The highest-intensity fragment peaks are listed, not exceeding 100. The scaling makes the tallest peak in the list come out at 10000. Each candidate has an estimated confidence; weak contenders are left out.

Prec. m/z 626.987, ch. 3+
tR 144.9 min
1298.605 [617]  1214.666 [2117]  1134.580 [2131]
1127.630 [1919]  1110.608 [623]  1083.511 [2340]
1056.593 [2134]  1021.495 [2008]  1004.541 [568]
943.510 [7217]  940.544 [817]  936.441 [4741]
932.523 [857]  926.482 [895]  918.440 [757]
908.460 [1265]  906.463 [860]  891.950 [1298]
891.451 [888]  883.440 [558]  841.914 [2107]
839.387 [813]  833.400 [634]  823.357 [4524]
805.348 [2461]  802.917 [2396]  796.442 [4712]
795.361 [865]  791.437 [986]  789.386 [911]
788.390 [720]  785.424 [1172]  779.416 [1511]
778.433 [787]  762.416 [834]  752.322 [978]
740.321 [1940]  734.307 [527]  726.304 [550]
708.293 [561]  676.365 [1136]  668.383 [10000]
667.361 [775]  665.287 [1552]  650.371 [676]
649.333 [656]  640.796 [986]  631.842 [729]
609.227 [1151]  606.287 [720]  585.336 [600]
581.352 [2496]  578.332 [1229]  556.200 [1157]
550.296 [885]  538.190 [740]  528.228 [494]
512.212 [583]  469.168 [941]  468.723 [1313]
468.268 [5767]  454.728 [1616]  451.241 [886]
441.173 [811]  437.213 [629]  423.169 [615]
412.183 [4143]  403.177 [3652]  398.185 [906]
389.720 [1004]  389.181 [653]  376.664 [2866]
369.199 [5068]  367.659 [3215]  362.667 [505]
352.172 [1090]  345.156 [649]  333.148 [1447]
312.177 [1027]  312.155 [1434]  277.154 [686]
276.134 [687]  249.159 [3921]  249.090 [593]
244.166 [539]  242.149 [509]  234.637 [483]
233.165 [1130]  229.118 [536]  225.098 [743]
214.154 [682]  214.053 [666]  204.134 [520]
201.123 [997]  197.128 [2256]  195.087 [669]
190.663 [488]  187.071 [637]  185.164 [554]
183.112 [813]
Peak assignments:
312.18: y2
369.20: y3
468.27: y4
234.64: y4^2
581.35: y5
668.38: y6
796.44: y7
943.51: y8
1056.59: y9
1127.63: y10
1214.67: y11
676.37: y12^2
841.91: y15^2
891.45: y16^2
197.13: b2
312.16: b3
528.23: b5
665.29: b6
333.15: b6^2
752.32: b7
376.66: b7^2
823.36: b8
412.18: b8^2
936.44: b9
468.72: b9^2
1083.51: b10
606.29: b11^2
1298.61: b12
352.17: y3-NH3
451.24: y4-NH3
650.37: y6-H2O
778.43: y7-H2O
779.42: y7-NH3
389.72: y7-H2O^2
926.48: y8-NH3
1110.61: y10-NH3
667.36: y12-H2O^2
833.40: y15-NH3^2
734.31: b7-H2O
367.66: b7-H2O^2
805.35: b8-H2O
403.18: b8-H2O^2
918.44: b9-H2O
640.80: b12-H2O^2
795.36: a8
183.11: SL-H2O internal
195.09: GH internal
201.12: SL internal
225.10: HS internal
276.13: FQ internal
441.17: SEHS internal
469.17: DSEH internal
891.95: y16^2 iso1
Sequences that fit: {"PVDSEHSAIFQSLVGHR": 0.99}
PTMs: none; Formula: C82H127N25O26; Intensity explained: 70%; Cleavages seen: 14 of 16; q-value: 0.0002; Protein: 1-deoxy-D-xylulose 5-phosphate reductoisomerase (dxr, Q8KG43); Protein's organism: Chlorobaculum tepidum; Neutral mass: 1877.939 Da; Termini: one end was not made by the enzyme; Residues whose order the peaks leave open: S4-E5, H16-R17

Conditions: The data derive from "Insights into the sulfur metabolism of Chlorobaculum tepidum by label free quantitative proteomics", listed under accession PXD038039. This one is from Chlorobaculum tepidum TLS. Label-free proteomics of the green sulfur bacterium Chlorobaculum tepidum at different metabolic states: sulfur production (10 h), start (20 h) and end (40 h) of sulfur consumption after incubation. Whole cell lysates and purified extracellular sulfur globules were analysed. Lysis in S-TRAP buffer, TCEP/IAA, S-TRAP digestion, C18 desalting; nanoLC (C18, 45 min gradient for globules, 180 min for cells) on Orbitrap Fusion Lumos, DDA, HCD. Proteins were digested with trypsin. Fragmentation was done with HCD.